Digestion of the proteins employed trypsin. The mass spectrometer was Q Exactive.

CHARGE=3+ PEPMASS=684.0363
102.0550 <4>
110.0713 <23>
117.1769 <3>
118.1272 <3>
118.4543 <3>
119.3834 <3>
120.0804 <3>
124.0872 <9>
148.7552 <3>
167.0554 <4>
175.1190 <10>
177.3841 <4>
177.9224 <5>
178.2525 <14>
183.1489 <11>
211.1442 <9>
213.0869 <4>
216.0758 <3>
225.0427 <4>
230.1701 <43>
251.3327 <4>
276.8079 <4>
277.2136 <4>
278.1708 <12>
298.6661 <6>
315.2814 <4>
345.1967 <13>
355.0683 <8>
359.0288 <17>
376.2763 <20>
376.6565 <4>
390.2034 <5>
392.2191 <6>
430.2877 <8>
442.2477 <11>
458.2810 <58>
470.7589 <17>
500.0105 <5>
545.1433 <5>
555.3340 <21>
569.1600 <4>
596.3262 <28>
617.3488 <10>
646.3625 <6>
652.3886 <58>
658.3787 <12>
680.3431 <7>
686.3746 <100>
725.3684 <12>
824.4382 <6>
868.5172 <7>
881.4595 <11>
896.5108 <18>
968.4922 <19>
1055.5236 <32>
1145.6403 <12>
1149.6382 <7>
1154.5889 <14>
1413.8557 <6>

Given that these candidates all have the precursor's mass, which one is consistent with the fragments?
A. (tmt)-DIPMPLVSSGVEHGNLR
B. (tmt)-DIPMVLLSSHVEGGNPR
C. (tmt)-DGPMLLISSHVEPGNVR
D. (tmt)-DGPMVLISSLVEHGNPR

(A)

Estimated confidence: high
Explained peaks:
b4 686.3746
b2 458.2810
whole tag 230.1701
y10 1055.5236
y5 596.3262
Imm-H 110.0713
b3 555.3340
y9 968.4922
b6 896.5108
y11 1154.5889
b1 345.1967
y6 725.3684
a4 658.3787
internal IP-CO 183.1489
y8 881.4595
y1 175.1190
internal IP 211.1442
a2 430.2877
a6 868.5172
y7 824.4382
y5++ 298.6661
Imm-E 102.0550